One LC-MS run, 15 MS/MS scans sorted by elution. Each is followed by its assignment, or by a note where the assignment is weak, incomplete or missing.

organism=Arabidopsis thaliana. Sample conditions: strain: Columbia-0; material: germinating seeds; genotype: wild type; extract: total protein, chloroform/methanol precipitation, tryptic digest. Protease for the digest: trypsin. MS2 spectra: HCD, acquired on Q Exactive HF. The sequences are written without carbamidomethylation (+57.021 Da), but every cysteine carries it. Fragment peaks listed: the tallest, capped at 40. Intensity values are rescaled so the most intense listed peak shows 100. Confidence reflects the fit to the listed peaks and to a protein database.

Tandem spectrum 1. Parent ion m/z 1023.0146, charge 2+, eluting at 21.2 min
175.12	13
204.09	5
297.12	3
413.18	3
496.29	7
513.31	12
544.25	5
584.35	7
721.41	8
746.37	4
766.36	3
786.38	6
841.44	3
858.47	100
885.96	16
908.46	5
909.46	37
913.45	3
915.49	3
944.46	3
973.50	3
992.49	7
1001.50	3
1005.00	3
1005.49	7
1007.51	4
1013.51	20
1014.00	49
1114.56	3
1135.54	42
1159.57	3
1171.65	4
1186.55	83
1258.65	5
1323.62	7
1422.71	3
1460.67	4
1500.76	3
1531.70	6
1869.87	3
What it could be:
  KNEIHVTAYSPLGSQ[Deamidated]EGGR as its M+1 isotope | outside chance, 30%
  another sequence or form | favoured, 70%
Explained peaks: [(1014.00, "prec-NH3^2"), (1013.51, "prec-H2O^2"), (175.12, "y1"), (721.41, "b6"), (1323.62, "y13"), (786.38, "y8-H2O"), (1869.87, "b18"), (1422.71, "y14")]

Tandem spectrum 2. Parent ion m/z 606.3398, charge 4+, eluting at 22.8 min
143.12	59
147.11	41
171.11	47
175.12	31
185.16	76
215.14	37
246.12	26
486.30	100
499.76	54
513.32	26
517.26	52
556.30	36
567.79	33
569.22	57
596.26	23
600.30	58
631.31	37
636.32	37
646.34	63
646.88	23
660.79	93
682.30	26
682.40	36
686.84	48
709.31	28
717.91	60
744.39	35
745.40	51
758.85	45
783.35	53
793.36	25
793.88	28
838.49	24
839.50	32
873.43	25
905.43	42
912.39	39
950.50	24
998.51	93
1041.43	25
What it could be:
  LKKPNAAIRDANAALEINPDSAK as its M+2 isotope | probable, 90%
Monoisotopic mass: 2419.3183 Da
Explained peaks: [(717.91, "b14^2"), (517.26, "y5"), (745.40, "y7+i"), (147.11, "y1"), (631.31, "y6"), (682.40, "b13^2"), (744.39, "y7"), (873.43, "y8"), (646.88, "b12^2")]

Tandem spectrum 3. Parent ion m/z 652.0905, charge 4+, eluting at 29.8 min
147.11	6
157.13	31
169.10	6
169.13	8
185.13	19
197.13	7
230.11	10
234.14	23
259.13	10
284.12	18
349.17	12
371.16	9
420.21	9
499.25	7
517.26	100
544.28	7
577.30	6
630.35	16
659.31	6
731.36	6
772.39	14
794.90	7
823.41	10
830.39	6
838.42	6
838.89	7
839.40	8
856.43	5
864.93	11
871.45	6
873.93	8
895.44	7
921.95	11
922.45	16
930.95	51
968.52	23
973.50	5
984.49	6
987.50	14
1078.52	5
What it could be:
  AITQYIAHRYENQGTNLLPADSK as its M+2 isotope | secure, 99%
Monoisotopic mass: 2602.3140 Da
Explained peaks: [(517.26, "y5"), (930.95, "b16^2"), (157.13, "a2"), (234.14, "y2"), (185.13, "b2"), (284.12, "int PAD"), (922.45, "b16-NH3^2"), (630.35, "y6"), (987.50, "b17^2"), (349.17, "y3"), (864.93, "b15-H2O^2"), (823.41, "b14^2"), (230.11, "int TQ"), (259.13, "y5^2"), (371.16, "int PADS"), (420.21, "y4"), (873.93, "b15^2"), (499.25, "y5-H2O"), (794.90, "b13^2"), (147.11, "y1"), (577.30, "b5"), (169.10, "int PA")]

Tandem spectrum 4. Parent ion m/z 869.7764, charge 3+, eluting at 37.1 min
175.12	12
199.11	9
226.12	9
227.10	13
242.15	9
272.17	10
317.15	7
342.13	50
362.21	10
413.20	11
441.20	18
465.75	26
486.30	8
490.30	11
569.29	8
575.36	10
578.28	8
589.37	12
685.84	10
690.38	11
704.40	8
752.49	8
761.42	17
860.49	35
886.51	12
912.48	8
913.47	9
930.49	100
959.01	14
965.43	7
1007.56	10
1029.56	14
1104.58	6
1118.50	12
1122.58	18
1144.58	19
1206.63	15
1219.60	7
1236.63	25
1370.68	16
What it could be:
  KVYALDAVFDNPEDVPEDVKTNK as its M+1 isotope | secure, 99%
Monoisotopic mass: 2605.2912 Da
Explained peaks: [(930.49, "y8"), (342.13, "int PED"), (860.49, "b8"), (465.75, "y8^2"), (1236.63, "b11"), (1144.58, "y10"), (1122.58, "b10"), (441.20, "int PEDV"), (761.42, "b7"), (1370.68, "y12"), (1029.56, "y9"), (227.10, "int PE"), (589.37, "y5"), (490.30, "y4"), (690.38, "b6"), (685.84, "y12^2"), (362.21, "y3"), (1007.56, "b9"), (575.36, "b5"), (913.47, "y8-NH3"), (199.11, "int PE-CO"), (569.29, "int PEDVK"), (704.40, "y6"), (912.48, "y8-H2O"), (1219.60, "b11-NH3"), (1104.58, "b10-H2O")]

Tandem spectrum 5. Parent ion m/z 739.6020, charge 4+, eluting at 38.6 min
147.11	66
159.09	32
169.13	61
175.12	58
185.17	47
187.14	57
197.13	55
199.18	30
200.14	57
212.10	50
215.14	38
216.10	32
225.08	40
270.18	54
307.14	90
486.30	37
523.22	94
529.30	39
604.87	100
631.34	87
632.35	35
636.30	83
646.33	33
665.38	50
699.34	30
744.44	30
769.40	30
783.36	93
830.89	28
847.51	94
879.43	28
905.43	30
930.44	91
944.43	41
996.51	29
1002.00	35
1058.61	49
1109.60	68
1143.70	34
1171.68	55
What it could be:
  KHTGAGILSMAN[Deamidated]SGPNTNGSQFFICTDK as its M+1 isotope | favoured, 75%
  another sequence or form | outside chance, 25%
Explained peaks: [(523.22, "y4"), (783.36, "y6"), (930.44, "y7"), (636.30, "y5"), (147.11, "y1"), (665.38, "b7"), (905.43, "b19^2")]

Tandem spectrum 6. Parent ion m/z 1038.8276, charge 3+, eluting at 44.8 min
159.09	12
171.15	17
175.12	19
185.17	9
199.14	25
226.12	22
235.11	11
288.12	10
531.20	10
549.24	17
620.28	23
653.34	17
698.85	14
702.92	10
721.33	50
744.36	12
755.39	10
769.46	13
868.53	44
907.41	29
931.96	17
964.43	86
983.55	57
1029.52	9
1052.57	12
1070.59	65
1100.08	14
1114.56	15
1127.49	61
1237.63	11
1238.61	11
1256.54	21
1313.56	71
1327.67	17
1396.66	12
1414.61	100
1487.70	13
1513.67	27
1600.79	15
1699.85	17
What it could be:
  VVVSDRIVDSPCCLVTGEYGWTANMER as its M+1 isotope | secure, 98%
Monoisotopic mass: 3112.4416 Da
Explained peaks: [(1414.61, "y12"), (964.43, "y8"), (1313.56, "y11"), (1070.59, "b10"), (1127.49, "y9"), (983.55, "b9"), (721.33, "y6"), (868.53, "b8"), (907.41, "y7"), (1513.67, "y13"), (199.14, "b2"), (620.28, "y5"), (1256.54, "y10"), (175.12, "y1"), (549.24, "y4"), (1327.67, "b12"), (171.15, "a2"), (1699.85, "b15"), (1600.79, "b14"), (769.46, "b7"), (1487.70, "b13"), (1052.57, "b10-H2O"), (159.09, "immonium W"), (1396.66, "b25-H2O^2"), (744.36, "b13^2"), (288.12, "int TGE"), (531.20, "int PCCL")]

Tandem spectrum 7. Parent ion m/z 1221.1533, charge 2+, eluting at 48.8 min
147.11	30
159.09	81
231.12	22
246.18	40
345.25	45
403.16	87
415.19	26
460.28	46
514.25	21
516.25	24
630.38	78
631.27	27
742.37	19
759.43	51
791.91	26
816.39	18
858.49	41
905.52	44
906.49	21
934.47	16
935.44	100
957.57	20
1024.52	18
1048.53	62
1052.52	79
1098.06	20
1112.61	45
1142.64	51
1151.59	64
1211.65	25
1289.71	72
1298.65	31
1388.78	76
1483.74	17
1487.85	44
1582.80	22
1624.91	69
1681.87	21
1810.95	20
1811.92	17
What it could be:
  TDWLDGKHVVFGQVVEGLDVVK as its M+1 isotope | secure, 99%
Monoisotopic mass: 2439.2798 Da
Explained peaks: [(935.44, "b8-H2O"), (403.16, "b3"), (159.09, "immonium W"), (1052.52, "b9"), (630.38, "y6"), (1388.78, "y13"), (1289.71, "y12"), (1624.91, "y15"), (1151.59, "b10"), (1048.53, "b19^2"), (759.43, "y7"), (1142.64, "y11"), (460.28, "y4"), (1112.61, "y20^2"), (345.25, "y3"), (1487.85, "y14"), (905.52, "y17^2"), (858.49, "y8"), (246.18, "y2"), (1298.65, "b11"), (147.11, "y1"), (631.27, "b5"), (791.91, "b14^2"), (1211.65, "prec-H2O^2"), (516.25, "b4"), (1582.80, "b14"), (1681.87, "b15"), (957.57, "y9"), (1098.06, "b20^2"), (742.37, "b13^2"), (1024.52, "a9"), (816.39, "b7"), (1483.74, "b13"), (934.47, "b17^2")]

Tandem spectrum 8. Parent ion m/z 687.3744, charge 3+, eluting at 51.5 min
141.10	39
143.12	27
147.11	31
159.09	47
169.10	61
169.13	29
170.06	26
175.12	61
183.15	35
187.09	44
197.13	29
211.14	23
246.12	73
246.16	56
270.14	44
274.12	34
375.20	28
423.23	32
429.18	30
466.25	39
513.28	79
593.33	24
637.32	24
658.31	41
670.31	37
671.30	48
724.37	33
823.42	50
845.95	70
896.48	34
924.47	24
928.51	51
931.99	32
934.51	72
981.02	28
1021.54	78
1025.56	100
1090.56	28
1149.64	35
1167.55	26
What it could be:
  VPATPMEALKSPLMGIFEK as its M+1 isotope | secure, 99%
Monoisotopic mass: 2058.0894 Da
Explained peaks: [(1021.54, "y9"), (934.51, "y8"), (845.95, "y15^2"), (270.14, "int PAT"), (1149.64, "y10"), (896.48, "y16^2"), (724.37, "y6"), (931.99, "y17^2"), (423.23, "y3"), (147.11, "y1"), (429.18, "int PMEA"), (197.13, "b2"), (169.13, "a2"), (593.33, "y5")]

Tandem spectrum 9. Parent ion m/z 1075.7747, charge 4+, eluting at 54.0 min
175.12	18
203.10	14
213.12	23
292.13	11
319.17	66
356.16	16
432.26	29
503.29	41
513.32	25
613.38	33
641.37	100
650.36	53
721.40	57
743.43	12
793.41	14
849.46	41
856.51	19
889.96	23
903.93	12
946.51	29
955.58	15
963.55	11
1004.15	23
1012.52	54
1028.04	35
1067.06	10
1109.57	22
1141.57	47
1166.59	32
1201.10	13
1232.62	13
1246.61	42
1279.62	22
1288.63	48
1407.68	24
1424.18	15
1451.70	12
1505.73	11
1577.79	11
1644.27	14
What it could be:
  RPYGVGLLVGGLDESGAHLYYNCPSGNYFEYQAFAIGSR as its M+2 isotope | secure, 98%
Monoisotopic mass: 4297.0327 Da
Explained peaks: [(319.17, "y3"), (721.40, "y7"), (1012.52, "y9"), (650.36, "y6"), (1288.63, "y11"), (1141.57, "y10"), (1246.61, "b23^2"), (503.29, "y5"), (849.46, "y8"), (1028.04, "b20^2"), (1166.59, "b22^2"), (432.26, "y4"), (946.51, "b19^2"), (889.96, "b18^2"), (1004.15, "b28^3"), (1109.57, "b21^2"), (856.51, "b8"), (175.12, "y1"), (356.16, "int PSGN"), (1424.18, "b27^2"), (955.58, "b9"), (743.43, "b7"), (903.93, "y16^2"), (1451.70, "y12"), (292.13, "int YQ")]

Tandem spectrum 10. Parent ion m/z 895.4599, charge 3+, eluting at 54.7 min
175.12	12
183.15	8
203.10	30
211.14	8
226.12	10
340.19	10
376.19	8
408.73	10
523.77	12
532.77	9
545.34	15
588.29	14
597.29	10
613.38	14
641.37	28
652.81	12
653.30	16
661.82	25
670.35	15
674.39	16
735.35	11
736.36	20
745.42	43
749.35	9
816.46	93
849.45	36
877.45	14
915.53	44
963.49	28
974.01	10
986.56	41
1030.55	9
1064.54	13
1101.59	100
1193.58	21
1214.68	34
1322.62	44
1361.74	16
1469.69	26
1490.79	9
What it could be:
  LSRDTYLNTEEFIDAVAAELKER as its M+1 isotope | secure, 99%
Monoisotopic mass: 2682.3501 Da
Explained peaks: [(1101.59, "y10"), (816.46, "y7"), (1322.62, "b11"), (915.53, "y8"), (745.42, "y6"), (986.56, "y9"), (849.45, "b7"), (1214.68, "y11"), (963.49, "b8"), (1469.69, "b12"), (661.82, "b11^2"), (1193.58, "b10"), (736.36, "b6"), (674.39, "y5"), (653.30, "b11-NH3^2"), (1361.74, "y12"), (545.34, "y4"), (588.29, "b10-H2O^2"), (1064.54, "b9"), (175.12, "y1"), (523.77, "b9-H2O^2"), (652.81, "b11-H2O^2"), (735.35, "b12^2"), (408.73, "y7^2"), (597.29, "b10^2"), (1490.79, "y13"), (532.77, "b9^2"), (376.19, "int FID")]

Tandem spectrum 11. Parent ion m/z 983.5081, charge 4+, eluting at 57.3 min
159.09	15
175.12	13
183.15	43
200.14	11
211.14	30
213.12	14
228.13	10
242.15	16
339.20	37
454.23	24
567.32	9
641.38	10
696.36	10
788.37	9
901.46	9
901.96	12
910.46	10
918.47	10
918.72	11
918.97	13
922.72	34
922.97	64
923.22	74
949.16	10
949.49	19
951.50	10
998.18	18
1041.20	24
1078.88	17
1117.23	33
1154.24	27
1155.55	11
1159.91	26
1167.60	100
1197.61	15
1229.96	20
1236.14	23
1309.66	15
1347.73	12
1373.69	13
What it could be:
  AGLPLQ[Deamidated]DLEFVQFHPTGIYGAGCLITEGSRGEGGILR as its M+1 isotope | uncertain, 50%
  AGLPLQDLEFVQFHPTGIYGAGCLITEGSRGEGGILR as its M+2 isotope | outside chance, 35%
Either deamidation, or the instrument picked a heavier isotope.
Explained peaks for the leading candidate: [(1167.60, "y23^2"), (923.22, "y34^4+i"), (922.97, "y34^4"), (339.20, "b4"), (1117.23, "y31^3"), (1041.20, "y29^3"), (1236.14, "y24^2"), (949.49, "y27^3+i"), (998.18, "y28^3"), (1078.88, "y30^3"), (242.15, "b3"), (1309.66, "y25^2"), (1373.69, "y26^2"), (175.12, "y1"), (901.96, "y18^2"), (228.13, "int GGI"), (696.36, "b7"), (949.16, "y27^3")]

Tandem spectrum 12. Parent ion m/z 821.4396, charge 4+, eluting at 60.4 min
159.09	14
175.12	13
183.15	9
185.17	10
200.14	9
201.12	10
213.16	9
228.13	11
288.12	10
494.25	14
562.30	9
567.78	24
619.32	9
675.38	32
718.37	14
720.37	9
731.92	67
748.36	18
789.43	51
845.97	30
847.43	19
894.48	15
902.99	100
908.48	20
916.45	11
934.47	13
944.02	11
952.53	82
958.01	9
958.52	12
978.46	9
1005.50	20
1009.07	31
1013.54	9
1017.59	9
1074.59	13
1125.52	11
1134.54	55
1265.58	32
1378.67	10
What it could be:
  KGGAFTGEVSAEMLVNLDIPWVILGHSERR as its M+1 isotope | secure, 99%
Monoisotopic mass: 3280.7027 Da
Explained peaks: [(902.99, "y15^2"), (952.53, "y16^2"), (731.92, "y12^2"), (1134.54, "b12"), (789.43, "y13^2"), (675.38, "y11^2"), (1265.58, "b13"), (1009.07, "y17^2"), (845.97, "y14^2"), (567.78, "b12^2"), (1005.50, "b11"), (847.43, "b9"), (748.36, "b8"), (894.48, "y15-NH3^2"), (159.09, "immonium W"), (494.25, "b11-H2O^2"), (1074.59, "y18^2"), (175.12, "y1"), (934.47, "b10"), (916.45, "b10-H2O"), (944.02, "y16-NH3^2"), (228.13, "int NL"), (185.17, "int LV-CO"), (1378.67, "b14"), (288.12, "int TGE"), (720.37, "a8"), (619.32, "b7"), (200.14, "int NL-CO"), (562.30, "b6"), (213.16, "int LV")]

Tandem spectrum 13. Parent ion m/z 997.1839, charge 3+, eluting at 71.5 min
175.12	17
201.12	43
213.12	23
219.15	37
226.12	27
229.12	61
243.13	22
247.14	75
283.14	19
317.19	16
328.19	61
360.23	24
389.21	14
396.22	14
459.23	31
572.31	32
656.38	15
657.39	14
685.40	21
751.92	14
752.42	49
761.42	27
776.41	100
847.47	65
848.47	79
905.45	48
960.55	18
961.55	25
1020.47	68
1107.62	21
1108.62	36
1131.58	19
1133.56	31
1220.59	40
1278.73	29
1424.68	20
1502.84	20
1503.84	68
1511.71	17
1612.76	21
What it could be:
  DLVMLLYETALLTSGFSLDEPNTFAAR as its M+2 isotope | secure, 99%
Monoisotopic mass: 2986.4998 Da
Explained peaks: [(776.41, "y7"), (848.47, "b7"), (1020.47, "y9"), (229.12, "b2"), (328.19, "b3"), (905.45, "y8"), (201.12, "a2"), (1220.59, "y11"), (572.31, "b5"), (459.23, "b4"), (1133.56, "y10"), (1612.76, "y15"), (685.40, "b6"), (1424.68, "y13"), (1131.58, "b10-H2O"), (1511.71, "y14"), (175.12, "y1"), (317.19, "y3")]

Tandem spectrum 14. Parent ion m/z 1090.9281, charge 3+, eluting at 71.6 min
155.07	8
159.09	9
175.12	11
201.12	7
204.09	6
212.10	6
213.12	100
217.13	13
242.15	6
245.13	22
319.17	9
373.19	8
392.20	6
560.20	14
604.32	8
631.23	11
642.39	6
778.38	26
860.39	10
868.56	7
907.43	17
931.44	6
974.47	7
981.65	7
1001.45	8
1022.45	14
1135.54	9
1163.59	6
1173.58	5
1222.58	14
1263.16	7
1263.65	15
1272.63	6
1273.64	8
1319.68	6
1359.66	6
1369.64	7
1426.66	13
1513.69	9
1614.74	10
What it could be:
  SVKDLVLLLFETALLTSGFSLDEPNTFGSR as its M+1 isotope | probable, 90%
Monoisotopic mass: 3268.7231 Da
Explained peaks: [(778.38, "y7"), (245.13, "y2-NH3"), (907.43, "y8"), (1222.58, "y11"), (1022.45, "y9"), (1426.66, "y13"), (175.12, "y1"), (1614.74, "y15"), (1513.69, "y14"), (1135.54, "y10"), (319.17, "y3"), (1369.64, "y12"), (981.65, "b9"), (868.56, "b8"), (642.39, "b6")]

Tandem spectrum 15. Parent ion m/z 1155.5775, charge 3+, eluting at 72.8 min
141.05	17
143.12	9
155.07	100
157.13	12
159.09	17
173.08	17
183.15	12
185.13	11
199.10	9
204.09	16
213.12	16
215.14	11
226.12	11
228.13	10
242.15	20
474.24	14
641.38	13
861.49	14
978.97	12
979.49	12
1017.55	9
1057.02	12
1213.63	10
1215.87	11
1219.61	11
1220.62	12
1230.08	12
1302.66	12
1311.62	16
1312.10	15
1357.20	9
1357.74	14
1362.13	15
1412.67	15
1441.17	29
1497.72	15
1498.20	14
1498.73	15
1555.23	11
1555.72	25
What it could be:
  AIGIDLGTTYSCVGVWMNDRVEIIPNDQGNR as its M+1 isotope | probable, 90%
Monoisotopic mass: 3462.6660 Da
Explained peaks: [(1441.17, "y25^2"), (1555.72, "y27^2+i"), (242.15, "b3"), (159.09, "immonium W"), (1311.62, "y22^2"), (1412.67, "y24^2"), (1362.13, "y23^2"), (1497.72, "y26^2"), (474.24, "y4"), (157.13, "a2"), (1230.08, "y21^2"), (1057.02, "y18^2"), (978.97, "y16^2"), (1555.23, "y27^2"), (185.13, "b2")]